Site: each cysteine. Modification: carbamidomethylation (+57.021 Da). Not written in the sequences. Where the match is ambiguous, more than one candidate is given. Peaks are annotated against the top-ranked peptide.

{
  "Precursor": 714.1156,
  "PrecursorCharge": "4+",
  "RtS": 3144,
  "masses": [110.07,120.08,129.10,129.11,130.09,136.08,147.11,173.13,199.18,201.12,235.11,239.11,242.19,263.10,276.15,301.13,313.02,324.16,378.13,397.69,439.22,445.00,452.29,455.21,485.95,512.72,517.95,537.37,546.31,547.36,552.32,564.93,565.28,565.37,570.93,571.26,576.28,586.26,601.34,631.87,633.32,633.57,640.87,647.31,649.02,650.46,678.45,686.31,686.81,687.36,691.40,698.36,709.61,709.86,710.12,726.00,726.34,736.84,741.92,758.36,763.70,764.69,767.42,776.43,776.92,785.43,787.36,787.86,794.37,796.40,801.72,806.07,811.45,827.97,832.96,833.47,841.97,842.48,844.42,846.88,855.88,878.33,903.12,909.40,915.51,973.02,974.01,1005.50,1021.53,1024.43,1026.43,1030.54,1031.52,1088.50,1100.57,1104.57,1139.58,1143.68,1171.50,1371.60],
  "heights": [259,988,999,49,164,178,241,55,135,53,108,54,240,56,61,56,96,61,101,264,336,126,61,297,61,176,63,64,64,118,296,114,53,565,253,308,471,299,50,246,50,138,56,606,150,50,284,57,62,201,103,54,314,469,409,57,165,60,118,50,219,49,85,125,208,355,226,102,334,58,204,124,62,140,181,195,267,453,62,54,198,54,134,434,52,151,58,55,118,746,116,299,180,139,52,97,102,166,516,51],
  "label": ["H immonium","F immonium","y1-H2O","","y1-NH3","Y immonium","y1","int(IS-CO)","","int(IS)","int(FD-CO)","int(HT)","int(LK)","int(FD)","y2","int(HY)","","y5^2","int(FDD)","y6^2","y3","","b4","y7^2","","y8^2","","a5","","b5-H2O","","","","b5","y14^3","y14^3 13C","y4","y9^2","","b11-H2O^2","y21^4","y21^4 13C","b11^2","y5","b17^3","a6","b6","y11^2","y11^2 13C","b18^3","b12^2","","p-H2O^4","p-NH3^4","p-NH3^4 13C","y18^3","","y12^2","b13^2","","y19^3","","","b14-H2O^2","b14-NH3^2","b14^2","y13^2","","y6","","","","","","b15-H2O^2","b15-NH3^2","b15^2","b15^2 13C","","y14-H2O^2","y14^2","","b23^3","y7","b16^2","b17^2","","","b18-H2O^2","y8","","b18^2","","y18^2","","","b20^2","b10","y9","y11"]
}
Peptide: (-17.03)-QVLKIISSYKHTTSIFDDFAHYEK - 99%
Modified residues: cyclisation to pyroglutamate on the N-terminus
Elemental formula: C133H197N31O39
Theoretical neutral mass: 2852.4385 Da
Precursor error: -1.8 ppm
Protein match: YTH domain-containing family protein 1 (YTHDF1, Q9BYJ9)
Protein positions: 518-541
Organism: Homo sapiens
Observed mass: 2852.433 Da
Stretches of unproven order: Q1-L3, S7-K10

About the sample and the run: The sample was sourced from Homo sapiens. Peptides were generated by digestion with trypsin. These are HCD spectra.